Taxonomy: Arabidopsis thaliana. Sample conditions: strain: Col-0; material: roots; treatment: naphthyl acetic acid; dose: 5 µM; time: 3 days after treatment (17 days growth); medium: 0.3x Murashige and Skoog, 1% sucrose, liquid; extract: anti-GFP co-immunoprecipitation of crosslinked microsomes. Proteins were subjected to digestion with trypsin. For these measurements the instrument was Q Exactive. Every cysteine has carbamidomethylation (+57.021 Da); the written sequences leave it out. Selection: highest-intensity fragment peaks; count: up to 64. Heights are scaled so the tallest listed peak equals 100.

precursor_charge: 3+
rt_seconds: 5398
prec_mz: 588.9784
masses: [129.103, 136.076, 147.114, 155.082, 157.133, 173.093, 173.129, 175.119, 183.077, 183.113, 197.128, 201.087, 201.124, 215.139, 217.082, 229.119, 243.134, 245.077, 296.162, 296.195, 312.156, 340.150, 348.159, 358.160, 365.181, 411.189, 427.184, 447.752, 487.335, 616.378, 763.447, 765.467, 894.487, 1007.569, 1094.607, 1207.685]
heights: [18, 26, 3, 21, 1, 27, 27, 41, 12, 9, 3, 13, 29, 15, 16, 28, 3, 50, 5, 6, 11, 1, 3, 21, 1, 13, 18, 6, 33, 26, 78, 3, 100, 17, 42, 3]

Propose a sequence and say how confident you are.
EALDELSIMFEALKR
Posterior probability: 0.99

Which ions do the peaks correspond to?
894.487 is y7; 763.447 is y6; 245.077 is int DE; 1094.607 is y9; 175.119 is y1; 487.335 is y4; 201.124 is int LS; 229.119 is int LD; 173.129 is int LS-28; 173.093 is a2; 616.378 is y5; 358.160 is int LDE; 1007.569 is y8; 217.082 is int DE-28; 215.139 is int EL-28; 411.189 is b4-18; 201.087 is b2; 183.077 is b2-18; 183.113 is int LS-18; 447.752 is y7^2+; 296.162 is b3-18; 243.134 is int EL; 1207.685 is y10; 340.150 is int LDE-18

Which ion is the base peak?
At m/z 894.487: y7, corresponding to the last 7 residues (MFEALKR), charge 1+.